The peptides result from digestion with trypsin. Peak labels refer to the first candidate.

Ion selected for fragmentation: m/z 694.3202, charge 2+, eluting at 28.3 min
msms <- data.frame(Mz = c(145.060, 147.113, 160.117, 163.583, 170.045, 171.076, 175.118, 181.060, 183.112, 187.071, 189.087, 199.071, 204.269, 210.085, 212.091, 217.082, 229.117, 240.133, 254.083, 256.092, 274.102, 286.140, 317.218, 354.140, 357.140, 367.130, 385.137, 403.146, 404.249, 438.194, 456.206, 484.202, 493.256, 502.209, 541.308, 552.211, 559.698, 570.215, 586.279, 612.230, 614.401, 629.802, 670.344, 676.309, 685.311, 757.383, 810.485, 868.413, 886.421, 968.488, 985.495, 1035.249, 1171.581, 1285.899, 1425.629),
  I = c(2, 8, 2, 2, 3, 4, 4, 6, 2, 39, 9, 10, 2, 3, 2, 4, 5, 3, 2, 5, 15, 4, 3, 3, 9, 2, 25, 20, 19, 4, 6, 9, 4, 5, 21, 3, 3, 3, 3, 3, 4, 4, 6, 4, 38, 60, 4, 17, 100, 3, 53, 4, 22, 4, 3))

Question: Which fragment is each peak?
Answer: [(147.113, "y1"), (317.218, "y3"), (404.249, "y4"), (541.308, "y5"), (670.344, "y6"), (757.383, "y7"), (886.421, "y8"), (985.495, "y9"), (493.256, "y9^2"), (1171.581, "y11"), (586.279, "y11^2"), (629.802, "y12^2"), (217.082, "b2"), (274.102, "b3"), (403.146, "b4"), (502.209, "b5"), (868.413, "y8-H2O"), (968.488, "y9-NH3"), (199.071, "b2-H2O"), (256.092, "b3-H2O"), (385.137, "b4-H2O"), (484.202, "b5-H2O"), (189.087, "a2"), (685.311, "prec-H2O^2"), (145.060, "int SG"), (187.071, "int GE"), (229.117, "int EV"), (286.140, "int GEV"), (354.140, "int SEH")]

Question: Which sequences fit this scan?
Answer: ESGEVESEHSGLK 99%